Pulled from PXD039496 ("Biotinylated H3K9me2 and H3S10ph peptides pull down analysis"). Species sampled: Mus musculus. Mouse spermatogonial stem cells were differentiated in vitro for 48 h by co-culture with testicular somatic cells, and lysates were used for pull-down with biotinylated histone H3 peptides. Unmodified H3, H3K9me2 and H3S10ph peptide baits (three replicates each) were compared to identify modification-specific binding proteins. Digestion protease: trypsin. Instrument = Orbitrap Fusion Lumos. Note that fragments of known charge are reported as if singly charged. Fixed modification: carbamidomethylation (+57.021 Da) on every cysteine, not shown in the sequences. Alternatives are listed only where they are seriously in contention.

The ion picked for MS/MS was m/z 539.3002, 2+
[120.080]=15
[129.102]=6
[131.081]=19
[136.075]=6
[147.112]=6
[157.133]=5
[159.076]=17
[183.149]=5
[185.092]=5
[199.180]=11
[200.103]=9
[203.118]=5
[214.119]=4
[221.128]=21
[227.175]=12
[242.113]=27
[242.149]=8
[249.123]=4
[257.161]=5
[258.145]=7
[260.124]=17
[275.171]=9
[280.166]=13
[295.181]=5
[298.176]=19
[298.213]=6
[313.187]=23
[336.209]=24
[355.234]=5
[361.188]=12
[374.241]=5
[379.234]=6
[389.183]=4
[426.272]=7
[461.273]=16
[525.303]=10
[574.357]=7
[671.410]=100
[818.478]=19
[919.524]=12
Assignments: 120.080 imm(F), 129.102 y1-H2O, 131.081 a2, 147.112 y1, 159.076 b2, 221.128 TF-CO internal, 242.113 b3-H2O, 249.123 TF internal, 257.161 y2-H2O, 258.145 y2-NH3, 260.124 b3, 275.171 y2, 280.166 PLS-H2O internal, 298.176 PLS internal, 336.209 y6 2+, 374.241 y3, 389.183 b4-H2O, 461.273 y4, 525.303 PLSVQ internal, 574.357 y5, 671.410 y6, 818.478 y7, 919.524 y8
Rank 1: SATFPLSVQK, 0.99
Mods: none
Calculated mass: 1076.5866 Da
Precursor error: -0.7 ppm
Intensity explained: 74%
Backbone bonds with an ion: 8 of 9
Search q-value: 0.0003
Source protein: Probable ATP-dependent RNA helicase DDX6 (Ddx6, P54823)
Protein positions: 277-286